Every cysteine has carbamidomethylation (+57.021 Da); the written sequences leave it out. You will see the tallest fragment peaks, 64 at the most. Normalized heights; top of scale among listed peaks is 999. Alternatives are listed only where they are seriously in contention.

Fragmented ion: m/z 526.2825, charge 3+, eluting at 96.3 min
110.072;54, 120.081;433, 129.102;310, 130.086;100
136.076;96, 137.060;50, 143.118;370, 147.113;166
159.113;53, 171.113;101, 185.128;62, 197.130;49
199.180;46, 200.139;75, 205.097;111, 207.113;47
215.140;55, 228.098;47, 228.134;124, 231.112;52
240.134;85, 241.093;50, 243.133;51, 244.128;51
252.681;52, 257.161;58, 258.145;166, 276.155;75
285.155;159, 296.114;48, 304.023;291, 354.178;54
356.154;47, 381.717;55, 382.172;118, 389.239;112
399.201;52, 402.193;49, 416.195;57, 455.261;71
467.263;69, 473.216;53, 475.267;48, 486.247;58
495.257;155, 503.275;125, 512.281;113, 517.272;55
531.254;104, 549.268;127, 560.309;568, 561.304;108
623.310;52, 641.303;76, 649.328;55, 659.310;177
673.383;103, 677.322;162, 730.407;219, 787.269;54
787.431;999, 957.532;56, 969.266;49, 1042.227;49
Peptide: FGVSSAAGIGGLGNIEK
Assignment confidence: high, 99%
Elemental formula: C69H113N19O23
Backbone bonds with an ion: 12 of 16
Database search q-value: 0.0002
Protein: 3-oxoacyl-[acyl-carrier-protein] synthase 2 (fabF, A0AAI8MLC1)
Organism: Helicobacter cinaedi
Precursor neutral mass: 1575.826 Da
Marked peaks: y8 787.431, y5 560.309, immonium F 120.081, internal GI-CO 143.118, y1-H2O 129.102, y7 730.407, b8-H2O 659.310, y2-H2O 258.145, y1 147.113, b8 677.322, internal LGN 285.155, b6 549.268, y4 503.275, internal NI 228.134, y3 389.239, b2 205.097, b6-H2O 531.254, y6 673.383, internal GI 171.113, y1-NH3 130.086, y2 276.155, internal NI-CO 200.139, y4-NH3 486.247, y10 957.532, a8 649.328, internal IE-CO 215.140, internal IE 243.133, internal GVS 244.128

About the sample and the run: Biological source: Helicobacter cinaedi CCUG 18818 = ATCC BAA-847. The sample: strain: ATCC BAA-847. Peptides were generated by digestion with trypsin. Tandem mass spectra were obtained on Q Exactive HF.